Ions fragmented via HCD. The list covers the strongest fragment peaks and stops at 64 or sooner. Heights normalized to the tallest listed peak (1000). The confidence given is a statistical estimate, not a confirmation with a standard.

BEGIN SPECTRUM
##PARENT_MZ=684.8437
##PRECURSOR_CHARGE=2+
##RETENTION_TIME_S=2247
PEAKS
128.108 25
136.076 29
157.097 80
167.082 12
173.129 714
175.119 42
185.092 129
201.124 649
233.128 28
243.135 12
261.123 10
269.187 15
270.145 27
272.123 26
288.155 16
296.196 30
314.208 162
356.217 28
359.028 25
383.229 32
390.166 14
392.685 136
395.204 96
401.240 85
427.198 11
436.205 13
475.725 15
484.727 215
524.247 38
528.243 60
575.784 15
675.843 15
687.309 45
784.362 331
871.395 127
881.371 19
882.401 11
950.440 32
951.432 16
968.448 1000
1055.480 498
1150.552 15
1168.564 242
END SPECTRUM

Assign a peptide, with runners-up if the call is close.
- SILSPSPYEGYR [99%]

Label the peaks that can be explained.
y1 (175.12), y3 (395.20), y4 (524.25), y5 (687.31), y6 (784.36), y6 2+ (392.69), y7 (871.40), y7 2+ (436.21), y8 (968.45), y8 2+ (484.73), y9 (1055.48), y9 2+ (528.24), y10 (1168.56), b2 (201.12), b3 (314.21), b4 (401.24), y7-H2O 2+ (427.20), y8-H2O (950.44), y8-H2O 2+ (475.73), y10-H2O (1150.55), y10-H2O 2+ (575.78), b3-H2O (296.20), b4-H2O (383.23), a2 (173.13), prec-H2O 2+ (675.84), int SP-CO (157.10), int SP-H2O (167.08), int SP (185.09), int PY-CO (233.13), int PY (261.12), int SPS (272.12), int PYE (390.17), immonium Y (136.08)

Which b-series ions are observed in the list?
b2, b3 and b4.